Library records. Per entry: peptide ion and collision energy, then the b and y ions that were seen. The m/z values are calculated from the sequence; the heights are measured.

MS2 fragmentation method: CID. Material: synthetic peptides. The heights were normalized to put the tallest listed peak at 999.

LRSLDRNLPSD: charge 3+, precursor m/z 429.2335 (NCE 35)
(134.0448, 45) <y1+>
(221.0768, 10) <y2+>
(293.1714, 3) <b5++>
(318.1296, 258) <y3+>
(351.1825, 6) <y6++>
(357.2245, 3) <b3+>
(371.2219, 14) <b6++>
(408.6960, 2) <y7++>
(431.2137, 1) <y4+>
(465.2380, 1) <y8++>
(484.7854, 999) <b8++>
(508.7540, 1) <y9++>
(533.3118, 25) <b9++>
(545.2566, 1) <y5+>
(576.8278, 539) <b10++>
(585.3355, 7) <b5+>
(701.3577, 1) <y6+>
(816.3846, 1) <y7+>

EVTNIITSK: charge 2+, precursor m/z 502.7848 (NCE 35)
(147.1128, 8) <y1+>
(229.1183, 54) <b2+>
(234.1448, 126) <y2+>
(281.1840, 1) <y5++>
(330.1660, 11) <b3+>
(335.1925, 901) <y3+>
(338.2054, 7) <y6++>
(388.7292, 285) <y7++>
(438.2635, 8) <y8++>
(444.2089, 10) <b4+>
(448.2766, 999) <y4+>
(557.2930, 36) <b5+>
(561.3607, 193) <y5+>
(670.3770, 59) <b6+>
(675.4036, 143) <y6+>
(771.4247, 9) <b7+>
(776.4512, 272) <y7+>
(858.4567, 14) <b8+>
(875.5197, 4) <y8+>

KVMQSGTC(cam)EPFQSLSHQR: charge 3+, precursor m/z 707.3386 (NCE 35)
(220.6219, 2) <y3++>
(228.1707, 23) <b2+>
(244.1385, 13) <b4++>
(264.1379, 27) <y4++>
(303.1775, 105) <y2+>
(316.1653, 7) <b6++>
(320.6799, 13) <y5++>
(359.2112, 100) <b3+>
(364.1959, 105) <y6++>
(366.6891, 11) <b7++>
(428.2252, 36) <y7++>
(440.2365, 181) <y3+>
(446.7044, 13) <b8++>
(487.2697, 59) <b4+>
(501.7594, 15) <y8++>
(511.2257, 56) <b9++>
(527.2685, 447) <y4+>
(550.2858, 786) <y9++>
(559.7521, 94) <b10++>
(574.3018, 84) <b5+>
(631.3232, 36) <b6+>
(633.2863, 77) <b11++>
(640.3525, 209) <y5+>
(694.8224, 115) <y11++>
(727.3846, 524) <y6+>
(732.3709, 167) <b7+>
(740.8316, 44) <b13++>
(745.3463, 36) <y12++>
(773.8570, 171) <y13++>
(797.3736, 36) <b14++>
(817.3730, 419) <y14++>
(855.4431, 350) <y7+>
(881.4023, 185) <y15++>
(892.4016, 83) <b8+>
(909.4191, 132) <b16++>
(946.9225, 999) <y16++>
(973.4484, 184) <b17++>
(996.4567, 667) <y17++>
(1002.5115, 95) <y8+>
(1021.4442, 507) <b9+>
(1099.5643, 241) <y9+>
(1118.4969, 4) <b10+>
(1228.6069, 25) <y10+>
(1265.5653, 72) <b11+>
(1388.6376, 3) <y11+>
(1393.6239, 28) <b12+>
(1593.7400, 11) <b14+>
(1633.7388, 21) <y14+>
(1680.7720, 8) <b15+>

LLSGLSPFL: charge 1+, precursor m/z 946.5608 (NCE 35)
(279.1703, 65) <y2+>
(314.2074, 46) <b3+>
(371.2289, 58) <b4+>
(376.2231, 480) <y3+>
(463.2551, 639) <y4+>
(484.3130, 104) <b5+>
(571.3450, 999) <b6+>
(576.3392, 25) <y5+>
(633.3607, 83) <y6+>
(668.3978, 151) <b7+>
(720.3926, 663) <y7+>
(815.4662, 997) <b8+>
(833.4767, 233) <y8+>

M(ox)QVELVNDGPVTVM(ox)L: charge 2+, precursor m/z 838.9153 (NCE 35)
(276.1013, 12) <b2+>
(279.1373, 212) <y2+>
(375.1697, 58) <b3+>
(378.2057, 69) <y3+>
(479.2534, 235) <y4+>
(504.2122, 77) <b4+>
(578.3218, 19) <y5+>
(617.2963, 174) <b5+>
(675.3746, 73) <y6+>
(716.3647, 879) <b6+>
(732.3961, 179) <y7+>
(830.4077, 59) <b7+>
(847.4230, 37) <y8+>
(945.4346, 201) <b8+>
(961.4659, 999) <y9+>
(1002.4561, 72) <b9+>
(1060.5343, 216) <y10+>
(1099.5088, 11) <b10+>
(1173.6184, 107) <y11+>
(1198.5773, 608) <b11+>
(1299.6249, 129) <b12+>
(1302.6610, 70) <y12+>
(1398.6934, 369) <b13+>
(1401.7294, 6) <y13+>
(1529.7880, 1) <y14+>
(1545.7288, 2) <b14+>

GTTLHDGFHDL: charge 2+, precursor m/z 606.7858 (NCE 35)
(247.1288, 60) <y2+>
(260.1241, 22) <b3+>
(352.1559, 6) <y6++>
(373.2082, 21) <b4+>
(384.1878, 120) <y3+>
(415.1956, 4) <b8++>
(420.6854, 169) <y7++>
(477.2274, 110) <y8++>
(483.7250, 367) <b9++>
(510.2671, 162) <b5+>
(527.7513, 262) <y9++>
(531.2562, 86) <y4+>
(541.2385, 999) <b10++>
(578.2751, 57) <y10++>
(588.2776, 509) <y5+>
(625.2940, 135) <b6+>
(682.3155, 22) <b7+>
(703.3046, 243) <y6+>
(829.3839, 169) <b8+>
(840.3635, 474) <y7+>
(953.4476, 106) <y8+>
(966.4428, 97) <b9+>
(1054.4952, 33) <y9+>
(1081.4697, 8) <b10+>

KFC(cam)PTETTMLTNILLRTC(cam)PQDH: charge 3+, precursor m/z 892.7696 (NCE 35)
(248.6112, 1) <y4++>
(271.1037, 30) <y2+>
(276.1707, 24) <b2+>
(379.1503, 19) <y6++>
(382.1758, 47) <b6++>
(399.1623, 21) <y3+>
(436.2013, 58) <b3+>
(457.2009, 36) <y7++>
(483.2235, 30) <b8++>
(496.2150, 180) <y4+>
(533.2541, 19) <b4+>
(570.2849, 47) <y9++>
(605.2858, 39) <b10++>
(634.3018, 30) <b5+>
(656.2457, 147) <y5+>
(683.8484, 63) <y11++>
(734.3723, 72) <y12++>
(757.2933, 190) <y6+>
(763.3444, 145) <b6+>
(769.3731, 114) <b13++>
(825.9151, 130) <b14++>
(856.4346, 428) <y14++>
(864.3920, 558) <b7+>
(882.4572, 48) <b15++>
(906.9584, 71) <y15++>
(913.3945, 99) <y7+>
(957.4822, 188) <y16++>
(960.5077, 173) <b16++>
(965.4397, 258) <b8+>
(1011.0316, 87) <b17++>
(1022.0035, 56) <y17++>
(1026.4785, 175) <y8+>
(1072.5273, 83) <y18++>
(1091.0469, 416) <b18++>
(1096.4802, 297) <b9+>
(1121.0537, 999) <y19++>
(1139.5626, 219) <y9+>
(1139.5732, 219) <b19++>
(1201.0691, 276) <y20++>
(1203.6025, 236) <b20++>
(1209.5642, 81) <b10+>
(1252.6467, 226) <y10+>
(1261.1160, 916) <b21++>
(1274.6033, 543) <y21++>
(1310.6119, 73) <b11+>
(1366.6896, 61) <y11+>
(1424.6549, 23) <b12+>
(1467.7373, 65) <y12+>
(1537.7389, 13) <b13+>
(1580.8213, 21) <y13+>
(1650.8230, 7) <b14+>
(1711.8618, 9) <y14+>
(1763.9070, 16) <b15+>
(1812.9095, 2) <y15+>
(1920.0082, 2) <b16+>

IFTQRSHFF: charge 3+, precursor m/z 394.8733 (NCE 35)
(166.0863, 66) <y1+>
(261.1598, 168) <b2+>
(313.1547, 63) <y2+>
(323.6872, 6) <b5++>
(347.1770, 5) <y5++>
(362.2074, 12) <b3+>
(367.2032, 17) <b6++>
(411.2063, 20) <y6++>
(435.7327, 71) <b7++>
(450.2136, 14) <y3+>
(461.7301, 999) <y7++>
(490.2660, 3) <b4+>
(509.2669, 122) <b8++>
(535.2643, 681) <y8++>
(537.2456, 13) <y4+>
(646.3671, 2) <b5+>
(693.3467, 4) <y5+>
(821.4053, 1) <y6+>
(870.4581, 2) <b7+>
(922.4530, 1) <y7+>